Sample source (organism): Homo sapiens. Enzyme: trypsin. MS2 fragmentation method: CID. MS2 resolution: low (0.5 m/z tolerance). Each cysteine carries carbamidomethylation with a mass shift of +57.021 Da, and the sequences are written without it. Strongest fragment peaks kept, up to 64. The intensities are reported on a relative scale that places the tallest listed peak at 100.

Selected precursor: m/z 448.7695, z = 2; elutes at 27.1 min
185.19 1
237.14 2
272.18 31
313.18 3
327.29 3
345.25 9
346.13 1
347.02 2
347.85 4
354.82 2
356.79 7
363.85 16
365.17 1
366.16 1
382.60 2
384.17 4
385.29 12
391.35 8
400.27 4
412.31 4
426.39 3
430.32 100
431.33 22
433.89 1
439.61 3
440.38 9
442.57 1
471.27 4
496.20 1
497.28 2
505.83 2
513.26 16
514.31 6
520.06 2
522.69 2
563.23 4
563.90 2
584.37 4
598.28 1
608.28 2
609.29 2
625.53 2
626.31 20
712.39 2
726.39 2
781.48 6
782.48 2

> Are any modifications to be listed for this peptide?
The answer is no.

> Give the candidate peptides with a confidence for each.
ALQLAQRP
How sure: 0.99

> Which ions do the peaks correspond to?
272.18: y2 | 356.79: y6^2 | 781.48: b7 | 471.27: y4 | 584.37: y5 | 400.27: y3 | 313.18: b3 | 426.39: b4 | 497.28: b5 | 782.48: b7+i

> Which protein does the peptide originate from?
Lysosomal acid glucosylceramidase (GBA1, P04062), residues 203 to 210.

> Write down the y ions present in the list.
y2, y3, y4, y5 and y6.